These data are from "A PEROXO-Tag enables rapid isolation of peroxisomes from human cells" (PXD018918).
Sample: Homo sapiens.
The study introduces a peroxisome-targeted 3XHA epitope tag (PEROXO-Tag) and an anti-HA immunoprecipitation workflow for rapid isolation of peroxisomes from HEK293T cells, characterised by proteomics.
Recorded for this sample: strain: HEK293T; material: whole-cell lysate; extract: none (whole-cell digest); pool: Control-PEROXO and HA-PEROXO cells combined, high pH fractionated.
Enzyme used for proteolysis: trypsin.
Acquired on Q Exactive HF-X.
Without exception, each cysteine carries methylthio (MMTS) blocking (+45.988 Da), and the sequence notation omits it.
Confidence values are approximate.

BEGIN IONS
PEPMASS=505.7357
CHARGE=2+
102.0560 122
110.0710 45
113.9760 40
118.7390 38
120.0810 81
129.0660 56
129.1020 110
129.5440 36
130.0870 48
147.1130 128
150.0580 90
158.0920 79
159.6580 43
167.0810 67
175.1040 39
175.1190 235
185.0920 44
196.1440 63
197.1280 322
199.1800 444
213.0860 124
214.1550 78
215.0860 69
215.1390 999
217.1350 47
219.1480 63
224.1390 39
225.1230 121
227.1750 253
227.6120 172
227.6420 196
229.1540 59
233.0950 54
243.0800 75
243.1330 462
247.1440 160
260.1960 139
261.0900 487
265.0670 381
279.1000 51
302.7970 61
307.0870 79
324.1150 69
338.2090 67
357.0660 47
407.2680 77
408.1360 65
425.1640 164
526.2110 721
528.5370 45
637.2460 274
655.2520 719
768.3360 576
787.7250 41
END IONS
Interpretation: ELLETTCR (secure, 99%)
Mods: only the fixed ones
Monoisotopic mass: 1009.4573 Da
Explained intensity: 59%
Bonds covered: 6 of 7
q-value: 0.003
Protein's organism: Homo sapiens
Neutral mass: 1009.457 Da
Residues whose order the peaks leave open: E1-L2
Assigned peaks:
215.1390 → a2
526.2110 → y4
655.2520 → y5
768.3360 → y6
243.1330 → b2
199.1800 → int LL-CO
637.2460 → y5-H2O
227.1750 → int LL
175.1190 → y1
425.1640 → y3
102.0560 → a1
225.1230 → b2-H2O
158.0920 → y1-NH3
307.0870 → y2-NH3
324.1150 → y2
338.2090 → b3-H2O
408.1360 → y3-NH3